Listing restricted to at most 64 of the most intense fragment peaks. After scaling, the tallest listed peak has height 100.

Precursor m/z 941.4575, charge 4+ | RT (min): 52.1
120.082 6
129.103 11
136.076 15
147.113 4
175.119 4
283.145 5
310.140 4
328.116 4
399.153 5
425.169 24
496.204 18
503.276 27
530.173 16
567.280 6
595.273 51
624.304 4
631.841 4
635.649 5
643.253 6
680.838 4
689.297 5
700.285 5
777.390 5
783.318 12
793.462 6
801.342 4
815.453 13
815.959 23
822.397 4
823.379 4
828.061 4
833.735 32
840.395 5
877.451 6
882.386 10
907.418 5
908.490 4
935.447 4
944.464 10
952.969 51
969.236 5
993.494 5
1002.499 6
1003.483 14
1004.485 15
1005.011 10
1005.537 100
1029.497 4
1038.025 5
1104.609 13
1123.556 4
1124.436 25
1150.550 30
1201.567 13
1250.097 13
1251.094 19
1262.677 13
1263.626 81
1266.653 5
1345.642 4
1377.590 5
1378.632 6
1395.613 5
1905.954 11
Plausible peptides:
#1 GTNVMVTHYFLPPDDAVPSDDDLGTVPDYNQLKK with an M+1 precursor, fairly high, 90%
Theoretical neutral mass: 3760.7931 Da; Bond coverage: 14 of 33; From protein: Host cell factor 1 (HCFC1, P51610); Location: 1820-1853; Measured neutral mass: 3761.801 Da (M+1 peak); Order not fixed by the main ion series: G1-H8, P13-D15, P18-L23, G24-T25, Y29-K33
Ions assigned: 120.082: imm(F), 129.103: y1-H2O, 136.076: imm(Y), 147.113: y1, 310.140: int. PPD, 328.116: int. PDD, 399.153: int. PDDA, 425.169: int. PPDD, 496.204: int. PPDDA, 503.276: y8++, 530.173: int. PSDDD, 595.273: int. PPDDAV, 631.841: y11++, 635.649: y17+++, 680.838: b12++, 793.462: y6, 822.397: b8-H2O, 823.379: b8-NH3, 833.735: y23+++, 840.395: b8, 908.490: y7, 944.464: y17-NH3++, 952.969: y17++, 993.494: y18-H2O++, 1002.499: y18++, 1003.483: b9, 1004.485: b9 13C, 1005.537: y8, 1029.497: y19-NH3++, 1038.025: y19++, 1104.609: y9, 1150.550: b10, 1201.567: y22++, 1250.097: y23++, 1262.677: y11, 1263.626: b11

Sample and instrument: Organism: Homo sapiens. Digestion enzyme: trypsin. Fragmentation by HCD.